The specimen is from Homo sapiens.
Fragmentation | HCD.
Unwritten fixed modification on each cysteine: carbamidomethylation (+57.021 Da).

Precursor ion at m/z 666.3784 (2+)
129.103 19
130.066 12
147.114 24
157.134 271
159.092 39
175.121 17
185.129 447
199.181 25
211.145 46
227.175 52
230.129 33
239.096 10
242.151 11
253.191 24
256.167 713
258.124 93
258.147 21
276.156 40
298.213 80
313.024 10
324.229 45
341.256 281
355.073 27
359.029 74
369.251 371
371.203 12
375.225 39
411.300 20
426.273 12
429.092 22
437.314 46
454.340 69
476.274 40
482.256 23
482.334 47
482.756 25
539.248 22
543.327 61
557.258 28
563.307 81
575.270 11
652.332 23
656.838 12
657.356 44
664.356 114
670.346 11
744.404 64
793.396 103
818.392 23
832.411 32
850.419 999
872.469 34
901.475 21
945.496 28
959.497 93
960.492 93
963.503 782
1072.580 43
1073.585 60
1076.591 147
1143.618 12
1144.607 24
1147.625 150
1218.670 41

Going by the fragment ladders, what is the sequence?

With a charge of 2+, the precursor at m/z 666.3784 amounts to 1330.742 Da as a neutral molecule.

Take water plus a proton (19.018) as the start and read the y series from the C-terminus:
y1 147.114: +128.096 = K
y2 276.156: +129.042 = E
y3 375.225: +99.069 = V
y4 476.274: +101.049 = T
y5 563.307: +87.033 = S
y6 664.356: +101.049 = T
y7 793.396: +129.040 = E
y8 850.419: +57.023 = G
y9 963.503: +113.084 = L/I
y10 1076.591: +113.088 = L/I
y11 1147.625: +71.034 = A
y12 1218.670: +71.045 = A
From the final y ion to the full peptide (MH+): 113.08 = L/I

b-ion ladder, read starting at the N-terminus, from a single proton (1.007):
b2 185.129: +184.122 = a gap that could be A + L/I
b3 256.167: +71.038 = A
b4 369.251: +113.084 = L/I
b5 482.334: +113.083 = L/I

Peptide match LAAILGETSTVEK; calc. mass 1330.734 Da. Caveat: nothing in these steps tells L from I.

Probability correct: 0.99
Explained peaks: y1-H2O 129.103; y1 147.114; a2 157.134; b2 185.129; int. IL-CO 199.181; int. IL 227.175; b3 256.167; y2-H2O 258.147; y2 276.156; int. AIL 298.213; a4 341.256; b4 369.251; y3 375.225; a5 454.340; y4 476.274; y9 2+ 482.256; b5 482.334; y9 2+ iso1 482.756; y5 563.307; y6 664.356; y7 793.396; y8-H2O 832.411; y8 850.419; y9-H2O 945.496; y9 963.503; y10 1076.591; y11 1147.625; y12 1218.670